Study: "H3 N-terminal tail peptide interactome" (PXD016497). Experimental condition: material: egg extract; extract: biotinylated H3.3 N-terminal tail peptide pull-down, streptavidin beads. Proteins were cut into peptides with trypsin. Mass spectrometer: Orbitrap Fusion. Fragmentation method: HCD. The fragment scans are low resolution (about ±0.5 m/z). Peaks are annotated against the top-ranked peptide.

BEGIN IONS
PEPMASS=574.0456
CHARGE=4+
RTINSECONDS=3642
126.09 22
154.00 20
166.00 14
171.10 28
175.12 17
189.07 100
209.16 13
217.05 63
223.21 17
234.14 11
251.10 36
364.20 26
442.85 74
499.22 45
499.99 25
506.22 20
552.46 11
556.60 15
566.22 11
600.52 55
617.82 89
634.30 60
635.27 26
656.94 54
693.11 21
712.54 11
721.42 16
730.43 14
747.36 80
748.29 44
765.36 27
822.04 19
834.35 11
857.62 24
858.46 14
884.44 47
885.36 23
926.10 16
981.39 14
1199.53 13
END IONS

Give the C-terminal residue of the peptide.
Residue: arginine (R).

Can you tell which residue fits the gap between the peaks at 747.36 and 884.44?
The distance between the peaks is 137.08, which fits the residue mass of histidine (H), 137.06.

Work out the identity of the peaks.
189.07,a2+
617.82,y16+++
747.36,y6+
442.85,y7++
217.05,b2+
634.30,y5+
600.52,y10++
656.94,y11++
884.44,y7+
499.22,y8++
748.29,y6+ isotope
765.36,b7+
635.27,y5+ isotope
857.62,y15++
885.36,y7+ isotope
693.11,y18+++
506.22,y4+
822.04,y14++
175.12,y1+
721.42,y12++
926.10,y16++
981.39,b9+
1199.53,y10+
834.35,b8-H2O+
712.54,y12-H2O++

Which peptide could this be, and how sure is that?
SEILHANSELSDIHIQSMLR
Confidence: confident